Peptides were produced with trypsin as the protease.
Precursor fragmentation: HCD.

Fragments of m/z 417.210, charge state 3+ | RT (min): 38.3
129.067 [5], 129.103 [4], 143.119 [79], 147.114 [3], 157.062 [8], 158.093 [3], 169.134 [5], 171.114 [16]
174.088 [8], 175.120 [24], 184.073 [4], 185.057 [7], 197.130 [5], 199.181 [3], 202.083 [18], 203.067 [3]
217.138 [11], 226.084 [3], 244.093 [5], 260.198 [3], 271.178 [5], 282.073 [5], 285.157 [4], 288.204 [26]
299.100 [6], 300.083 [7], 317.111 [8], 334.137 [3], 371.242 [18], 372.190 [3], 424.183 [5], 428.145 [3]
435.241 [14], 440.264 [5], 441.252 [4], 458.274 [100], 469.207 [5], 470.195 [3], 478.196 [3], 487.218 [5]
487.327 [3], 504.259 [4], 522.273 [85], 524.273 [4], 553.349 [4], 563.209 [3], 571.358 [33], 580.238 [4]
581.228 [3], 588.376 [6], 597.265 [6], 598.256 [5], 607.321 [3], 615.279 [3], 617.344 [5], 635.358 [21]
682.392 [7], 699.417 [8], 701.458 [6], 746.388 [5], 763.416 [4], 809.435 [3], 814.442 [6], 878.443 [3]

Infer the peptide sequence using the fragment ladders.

Precursor record: m/z 417.210 | charge 3+ | neutral mass 1248.608 Da.

y series | from C-terminus | start H2O + H+ (19.018):
y1 175.120: +156.102 = R
y2 288.204: +113.084 = L/I
y3 435.241: +147.037 = M(+15.99)
y4 522.273: +87.032 = S
y5 635.358: +113.085 = L/I
y6 763.416: +128.058 = Q
y7 878.443: +115.027 = D
Last y ion to MH+: 371.17 = residues not identified by this step

Stepping through the b ions from the N-terminus, beginning from a proton (1.007):
b2 171.114: +170.107 = a gap that could be A + V, or G + L/I
b3 285.157: +114.043 = N
b4 372.190: +87.033 = S
b5 487.218: +115.028 = D
b6 615.279: +128.061 = Q

From these steps alone: <170.107>NSDQLSM[Oxidation]LR. L = Leu or Ile.

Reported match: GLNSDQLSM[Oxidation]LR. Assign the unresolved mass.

GL weighs 170.106, for the gap of 170.107.
The whole peptide comes to 1248.613 Da, against 1248.608 measured.

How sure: 0.90
Ion assignments: [(458.274, "y(4)-CH4SO"), (522.273, "y(4)"), (143.119, "a(2)"), (571.358, "y(5)-CH4SO"), (288.204, "y(2)"), (175.120, "y(1)"), (635.358, "y(5)"), (371.242, "y(3)-CH4SO"), (202.083, "int(NS)"), (171.114, "b(2)"), (435.241, "y(3)"), (174.088, "int(NS-CO)"), (317.111, "int(NSD)"), (699.417, "y(6)-CH4SO"), (185.057, "int(SD-H2O)"), (299.100, "int(NSD-H2O)"), (814.442, "y(7)-CH4SO"), (597.265, "b(6)-H2O"), (271.178, "y(2)-NH3"), (487.218, "b(5)"), (746.388, "y(6)-NH3"), (469.207, "b(5)-H2O"), (598.256, "b(6)-NH3"), (244.093, "int(DQ)"), (617.344, "y(5)-H2O"), (184.073, "int(NS-H2O)"), (285.157, "b(3)"), (763.416, "y(6)"), (504.259, "y(4)-H2O"), (158.093, "y(1)-NH3"), (203.067, "int(SD)"), (470.195, "b(5)-NH3"), (878.443, "y(7)"), (372.190, "b(4)"), (615.279, "b(6)")]